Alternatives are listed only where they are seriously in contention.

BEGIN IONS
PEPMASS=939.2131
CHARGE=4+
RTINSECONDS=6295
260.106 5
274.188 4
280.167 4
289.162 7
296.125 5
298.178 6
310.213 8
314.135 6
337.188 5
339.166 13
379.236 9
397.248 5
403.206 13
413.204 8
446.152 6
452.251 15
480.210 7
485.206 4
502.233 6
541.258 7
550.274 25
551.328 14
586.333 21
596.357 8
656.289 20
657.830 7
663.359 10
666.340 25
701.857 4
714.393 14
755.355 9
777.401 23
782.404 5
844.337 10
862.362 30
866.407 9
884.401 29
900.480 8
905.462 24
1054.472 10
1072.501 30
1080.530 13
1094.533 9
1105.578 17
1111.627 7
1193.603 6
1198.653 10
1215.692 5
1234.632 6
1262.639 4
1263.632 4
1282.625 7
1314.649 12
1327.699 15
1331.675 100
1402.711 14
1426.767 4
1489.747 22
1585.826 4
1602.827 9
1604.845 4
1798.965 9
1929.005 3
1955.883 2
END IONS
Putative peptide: QMLESSGEPLPLSDQDVEPVLSAPESLQNLFNNR [confident]
Elemental formula: C161H257N43O58S
Calculated mass: 3752.8203 Da
Precursor mass error: +0.8 ppm
Explained intensity: 60%
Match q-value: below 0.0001
Neutral mass: 3752.823 Da
Order not shown by the fragments: Q1-M2, L3-E4, S5-E8, P9-L10, P11-E18, P19-V20, P24-E25, S26-L27, N33-R34
Peak assignments: 260.106 is b2, 280.167 is int PLS-H2O, 289.162 is y2, 296.125 is int PES-H2O, 298.178 is int PLS, 310.213 is int PVL, 314.135 is int PES, 397.248 is int PVLS, 403.206 is y3, 413.204 is int PLSD, 446.152 is int SDQD, 485.206 is b4-NH3, 502.233 is b4, 550.274 is y4, 656.289 is int PLSDQD, 657.830 is y11-NH3(2+), 663.359 is y5, 666.340 is y11(2+), 701.857 is y12(2+), 777.401 is y6, 862.362 is b8, 905.462 is y7, 1072.501 is b10, 1105.578 is y9, 1314.649 is y11-NH3, 1331.675 is y11, 1402.711 is y12, 1489.747 is y13, 1602.827 is y14, 1955.883 is b18

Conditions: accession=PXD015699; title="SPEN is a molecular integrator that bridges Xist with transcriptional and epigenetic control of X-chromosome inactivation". This one is from Mus musculus. Recorded for this sample: material: nuclear extract; extract: GFP-trap immunoprecipitate. Protease for the digest: trypsin. For these measurements the instrument was Q Exactive HF-X and fragmentation was done by HCD.